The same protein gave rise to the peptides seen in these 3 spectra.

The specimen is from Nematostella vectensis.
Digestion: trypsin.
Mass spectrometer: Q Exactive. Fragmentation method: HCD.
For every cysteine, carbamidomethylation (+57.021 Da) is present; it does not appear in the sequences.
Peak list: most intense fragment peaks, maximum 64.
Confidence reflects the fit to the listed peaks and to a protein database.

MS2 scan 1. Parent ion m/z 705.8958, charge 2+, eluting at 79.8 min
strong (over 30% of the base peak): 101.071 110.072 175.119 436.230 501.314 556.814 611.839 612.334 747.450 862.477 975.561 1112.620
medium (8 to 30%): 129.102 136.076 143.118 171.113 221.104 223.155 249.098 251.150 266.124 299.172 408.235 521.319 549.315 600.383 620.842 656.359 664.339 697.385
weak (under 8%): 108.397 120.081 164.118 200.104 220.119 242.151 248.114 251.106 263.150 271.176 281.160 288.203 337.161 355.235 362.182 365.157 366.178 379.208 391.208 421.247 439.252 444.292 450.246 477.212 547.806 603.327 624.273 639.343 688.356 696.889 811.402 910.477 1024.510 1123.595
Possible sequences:
1. VAQHLDFVGGVLR: confident, 99%
Ions assigned:
immonium Q 101.07
immonium H 110.07
immonium F 120.08
a2 143.12
b2 171.11
y1 175.12
int. AQ 200.10
int. HL-CO 223.16
int. HL 251.15
int. QH 266.12
a3 271.18
b3-H2O 281.16
y2 288.20
b3 299.17
int. AQH 337.16
int. HLD 366.18
int. QHL 379.21
a4 408.24
b4 436.23
y4 444.29
int. AQHL 450.25
y5 501.31
a5 521.32
y10-H2O^2+ 547.81
b5 549.32
y10^2+ 556.81
y6 600.38
y11-H2O^2+ 611.84
y11-NH3^2+ 612.33
y11^2+ 620.84
y12^2+ 656.36
b6 664.34
parent-H2O^2+ 696.89
parent-NH3^2+ 697.39
y7 747.45
b7 811.40
y8 862.48
b8 910.48
y9 975.56
b10 1024.51
y10 1112.62
b11 1123.60

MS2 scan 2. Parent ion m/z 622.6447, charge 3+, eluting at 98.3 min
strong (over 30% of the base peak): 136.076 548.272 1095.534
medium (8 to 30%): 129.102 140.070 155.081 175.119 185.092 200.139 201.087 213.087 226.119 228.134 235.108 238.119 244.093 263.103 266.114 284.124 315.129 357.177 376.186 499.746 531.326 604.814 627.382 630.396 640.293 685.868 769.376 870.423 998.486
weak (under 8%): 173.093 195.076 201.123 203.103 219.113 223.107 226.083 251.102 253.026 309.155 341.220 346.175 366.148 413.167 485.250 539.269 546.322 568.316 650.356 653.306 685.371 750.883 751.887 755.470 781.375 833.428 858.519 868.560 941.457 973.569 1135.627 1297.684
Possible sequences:
1. ETAENLLPGATFHYFR: confident, 99%
Ions assigned:
immonium Y 136.08
int. PG 155.08
int. TA 173.09
y1 175.12
int. NL-CO 200.14
int. AE 201.09
a2 203.10
b2-H2O 213.09
int. EN-H2O 226.08
int. PGA 226.12
int. NL 228.13
int. EN 244.09
b3-H2O 284.12
int. AEN 315.13
int. NLL 341.22
int. ENL 357.18
b4-H2O 413.17
y3 485.25
y8^2+ 499.75
y9-H2O^2+ 539.27
y9^2+ 548.27
y10^2+ 604.81
b6-H2O 640.29
y5 769.38
y6 870.42
y7 941.46
y8 998.49
y9 1095.53

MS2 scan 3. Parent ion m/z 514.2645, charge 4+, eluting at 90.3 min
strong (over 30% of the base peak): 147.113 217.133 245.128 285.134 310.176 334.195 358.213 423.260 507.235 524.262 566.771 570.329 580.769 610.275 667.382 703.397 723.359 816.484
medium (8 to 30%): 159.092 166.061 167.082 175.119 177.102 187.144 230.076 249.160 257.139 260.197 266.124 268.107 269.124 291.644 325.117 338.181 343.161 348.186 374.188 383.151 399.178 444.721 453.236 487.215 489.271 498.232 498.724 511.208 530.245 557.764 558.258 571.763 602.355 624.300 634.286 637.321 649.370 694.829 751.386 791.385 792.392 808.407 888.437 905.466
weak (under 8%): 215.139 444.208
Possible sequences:
1. FHNNKPSMGFLNPFIYK: confident, 99%
Ions assigned:
y1 147.11
a2 257.14
b2 285.13
y2 310.18
y5^2+ 334.20
int. PFI 358.21
b3 399.18
y3 423.26
b9-H2O^2+ 498.23
b9-NH3^2+ 498.72
b9^2+ 507.24
y4 570.33
b10-H2O^2+ 571.76
b10^2+ 580.77
y5 667.38
Looks chimeric with: NMHQVLITLNDLK, charge 3, m/z 513.62; its peaks: y2 260.20, b3 383.15, y4 489.27, b4 511.21, y5 602.36, b5 610.28, y6 703.40, b6 723.36, y7 816.48

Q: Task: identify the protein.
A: Tripeptidyl-peptidase 1 (NEMVEDRAFT_v1g242624, A7S3J9).

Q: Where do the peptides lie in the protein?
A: ETAENLLPGATFHYFR (140-155), VAQHLDFVGGVLR (176-188), FHNNKPSMGFLNPFIYK (511-527).

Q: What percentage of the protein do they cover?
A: 8%, that is 46 of 576 residues.